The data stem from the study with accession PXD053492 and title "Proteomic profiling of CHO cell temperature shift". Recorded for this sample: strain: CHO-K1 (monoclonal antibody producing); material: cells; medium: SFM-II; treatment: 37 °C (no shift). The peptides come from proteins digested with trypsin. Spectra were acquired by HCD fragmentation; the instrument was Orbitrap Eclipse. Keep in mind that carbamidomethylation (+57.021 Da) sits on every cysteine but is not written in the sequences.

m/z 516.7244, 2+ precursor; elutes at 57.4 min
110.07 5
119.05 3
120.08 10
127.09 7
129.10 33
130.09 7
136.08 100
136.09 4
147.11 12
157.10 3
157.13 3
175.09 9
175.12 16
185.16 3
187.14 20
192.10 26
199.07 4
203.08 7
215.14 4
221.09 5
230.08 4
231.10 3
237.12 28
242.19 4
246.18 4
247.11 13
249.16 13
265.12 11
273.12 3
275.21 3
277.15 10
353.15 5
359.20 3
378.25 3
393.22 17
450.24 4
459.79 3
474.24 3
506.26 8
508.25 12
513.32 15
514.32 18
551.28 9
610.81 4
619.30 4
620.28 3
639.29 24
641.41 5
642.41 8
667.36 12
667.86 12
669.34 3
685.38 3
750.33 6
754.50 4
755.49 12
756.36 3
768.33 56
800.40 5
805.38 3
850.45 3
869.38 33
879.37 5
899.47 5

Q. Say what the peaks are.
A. [(120.08, "F immonium"), (136.08, "Y immonium"), (175.12, "y1"), (231.10, "TE internal"), (237.12, "a2"), (247.11, "b2-18"), (265.12, "b2"), (393.22, "y3"), (508.25, "y4"), (639.29, "y5"), (750.33, "y6-18"), (768.33, "y6"), (869.38, "y7")]

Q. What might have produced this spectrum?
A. YTEMDFAR (confidence 99%)